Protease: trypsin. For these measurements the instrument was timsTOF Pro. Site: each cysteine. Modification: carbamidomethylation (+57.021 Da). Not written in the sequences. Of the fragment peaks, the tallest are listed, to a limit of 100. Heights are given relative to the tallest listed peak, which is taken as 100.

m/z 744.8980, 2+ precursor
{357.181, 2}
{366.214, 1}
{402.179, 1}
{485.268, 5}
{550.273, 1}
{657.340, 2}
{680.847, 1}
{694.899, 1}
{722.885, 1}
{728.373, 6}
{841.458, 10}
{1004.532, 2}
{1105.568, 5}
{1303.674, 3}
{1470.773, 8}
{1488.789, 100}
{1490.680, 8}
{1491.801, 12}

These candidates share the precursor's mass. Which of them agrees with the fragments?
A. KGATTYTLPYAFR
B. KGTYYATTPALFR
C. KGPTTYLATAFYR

Final answer: C, KGPTTYLATAFYR.

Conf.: 99%
Fragment assignments:
y5	657.340
y6	728.373
y7	841.458
y9	1105.568
y11	1303.674
y12^2	680.847
b5	485.268
b10	1004.532
b4-18	366.214
precursor	1488.789